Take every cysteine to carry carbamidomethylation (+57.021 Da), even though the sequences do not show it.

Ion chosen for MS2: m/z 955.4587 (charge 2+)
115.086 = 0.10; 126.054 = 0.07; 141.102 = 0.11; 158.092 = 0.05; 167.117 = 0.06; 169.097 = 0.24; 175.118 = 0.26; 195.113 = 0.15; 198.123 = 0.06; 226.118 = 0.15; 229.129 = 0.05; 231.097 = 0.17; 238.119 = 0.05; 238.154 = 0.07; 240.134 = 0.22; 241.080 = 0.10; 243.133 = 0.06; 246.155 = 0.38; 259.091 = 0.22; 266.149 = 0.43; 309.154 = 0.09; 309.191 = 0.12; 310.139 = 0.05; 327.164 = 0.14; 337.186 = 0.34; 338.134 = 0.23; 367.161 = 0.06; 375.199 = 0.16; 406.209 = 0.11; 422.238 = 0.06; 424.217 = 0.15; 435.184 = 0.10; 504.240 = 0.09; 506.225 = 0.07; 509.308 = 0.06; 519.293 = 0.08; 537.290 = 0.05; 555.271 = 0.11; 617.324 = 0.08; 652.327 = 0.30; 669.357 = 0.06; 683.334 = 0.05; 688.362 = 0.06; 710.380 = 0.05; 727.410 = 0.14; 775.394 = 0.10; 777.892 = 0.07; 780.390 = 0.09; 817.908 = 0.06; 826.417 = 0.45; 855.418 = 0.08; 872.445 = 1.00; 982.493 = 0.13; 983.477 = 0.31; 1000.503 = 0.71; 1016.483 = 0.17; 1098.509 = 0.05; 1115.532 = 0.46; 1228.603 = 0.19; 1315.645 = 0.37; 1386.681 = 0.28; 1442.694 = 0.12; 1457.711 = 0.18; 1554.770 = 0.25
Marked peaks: 175.118 -> y1+ +R, 246.155 -> y2+ +A, 375.199 -> y3+ +E, 504.240 -> y4+ +E, 617.324 -> y5+ +L, 688.362 -> y6+ +A, 775.394 -> y7+ +S, 872.445 -> y8+ +P, 1000.503 -> y9+ +Q, 1115.532 -> y10+ +D, 1228.603 -> y11+ +L, 1315.645 -> y12+ +S, 1386.681 -> y13+ +A, 1457.711 -> y14+ +A, 1554.770 -> y15+ +P, 777.892 -> y15++, 826.417 -> y16++ +P, 259.091 -> b2+ +EE, 158.092 -> y1-NH3+, 229.129 -> y2-NH3+, 855.418 -> y8-NH3+, 982.493 -> y9-H2O+, 983.477 -> y9-NH3+, 1098.509 -> y10-NH3+, 817.908 -> y16-NH3++, 241.080 -> b2-H2O+, 338.134 -> b3-H2O+, 435.184 -> b4-H2O+, 506.225 -> b5-H2O+, 231.097 -> a2+, 141.102 -> internal PA-CO, 167.117 -> internal PP-CO, 169.097 -> internal PA, 195.113 -> internal PP, 198.123 -> internal QP-CO, 226.118 -> internal QP, 240.134 -> internal PAA, 243.133 -> internal LE, 266.149 -> internal PPA, 327.164 -> internal PAAS, 337.186 -> internal PPAA, 424.217 -> internal PPAAS
ID: EEPPAASLDQPSALEEAR
Match probability: 0.99
Modified residues: none; Theoretical neutral mass: 1908.9065 Da; Explained intensity: 81%; Bond coverage: 16 of 17; Observed mass: 1908.903 Da; Order taken from the database: none

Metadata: Sample details: run type: standard. Fragmentation = HCD. Sample: chemically synthesised peptides.